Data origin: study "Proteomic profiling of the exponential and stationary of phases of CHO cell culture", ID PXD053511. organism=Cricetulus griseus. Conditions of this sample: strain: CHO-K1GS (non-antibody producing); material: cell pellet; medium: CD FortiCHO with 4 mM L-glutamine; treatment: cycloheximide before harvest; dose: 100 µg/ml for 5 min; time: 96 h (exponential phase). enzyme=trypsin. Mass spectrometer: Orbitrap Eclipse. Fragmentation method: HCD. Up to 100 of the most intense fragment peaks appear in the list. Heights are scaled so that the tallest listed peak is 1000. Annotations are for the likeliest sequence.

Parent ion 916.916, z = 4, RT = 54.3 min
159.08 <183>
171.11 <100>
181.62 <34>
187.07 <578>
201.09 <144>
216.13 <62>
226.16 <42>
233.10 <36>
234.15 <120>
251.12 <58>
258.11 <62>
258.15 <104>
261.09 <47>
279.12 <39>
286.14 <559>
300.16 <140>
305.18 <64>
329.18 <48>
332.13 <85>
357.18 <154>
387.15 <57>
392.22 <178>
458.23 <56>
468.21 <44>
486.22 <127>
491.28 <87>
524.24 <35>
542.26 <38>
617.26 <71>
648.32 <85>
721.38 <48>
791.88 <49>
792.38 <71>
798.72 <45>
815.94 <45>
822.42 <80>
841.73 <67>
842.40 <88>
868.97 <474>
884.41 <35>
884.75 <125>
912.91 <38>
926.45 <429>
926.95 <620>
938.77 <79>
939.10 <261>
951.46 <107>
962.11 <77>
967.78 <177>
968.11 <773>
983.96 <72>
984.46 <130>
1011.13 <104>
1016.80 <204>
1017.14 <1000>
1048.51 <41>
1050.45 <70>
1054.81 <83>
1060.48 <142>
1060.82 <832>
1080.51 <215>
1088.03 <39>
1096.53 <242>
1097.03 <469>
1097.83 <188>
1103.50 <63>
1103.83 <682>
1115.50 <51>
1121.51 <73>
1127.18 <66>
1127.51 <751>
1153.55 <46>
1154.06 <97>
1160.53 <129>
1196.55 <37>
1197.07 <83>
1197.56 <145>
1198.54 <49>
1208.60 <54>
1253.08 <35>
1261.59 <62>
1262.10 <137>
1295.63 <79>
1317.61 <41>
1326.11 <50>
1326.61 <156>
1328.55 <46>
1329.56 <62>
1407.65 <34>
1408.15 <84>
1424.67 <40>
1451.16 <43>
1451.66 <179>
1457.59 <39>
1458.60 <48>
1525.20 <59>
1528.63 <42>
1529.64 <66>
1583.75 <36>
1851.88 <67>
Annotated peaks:
234.15	y2
305.18	y3
392.22	y4
491.28	y5
721.38	y7
822.42	y8
951.46	y9
1080.51	y10
1208.60	y11
1295.63	y12
648.32	y12++
1424.67	y13
791.88	y15++
842.40	y16++
1851.88	y18
926.45	y18++
983.96	y19++
1096.53	y21++
1153.55	y22++
1197.07	y23++
1261.59	y24++
1326.11	y25++
884.41	y25+++
1407.65	y26++
938.77	y26+++
1451.16	y27++
967.78	y27+++
1016.80	y28+++
1060.48	y29+++
1103.50	y30+++
1127.18	y31+++
187.07	b2
286.14	b3
357.18	b4
486.22	b5
617.26	b6
216.13	y2-H2O
1088.03	y21-NH3++
1253.08	y24-NH3++
1317.61	y25-NH3++
468.21	b5-H2O
159.08	a2
258.15	a3
329.18	a4
458.23	a5
300.16	int EVA
332.13	int AEM
792.38	y15++ M+1
926.95	y18++ M+1
984.46	y19++ M+1
1097.03	y21++ M+1
1154.06	y22++ M+1
1197.56	y23++ M+1
1262.10	y24++ M+1
1408.15	y26++ M+1
Call: GEVAEMFSYEESNPKDPATGTESKEETTEVSASK
Conf.: very high
Mods: none
Chemical formula: C153H238N38O64S
Calculated mass: 3663.6258 Da
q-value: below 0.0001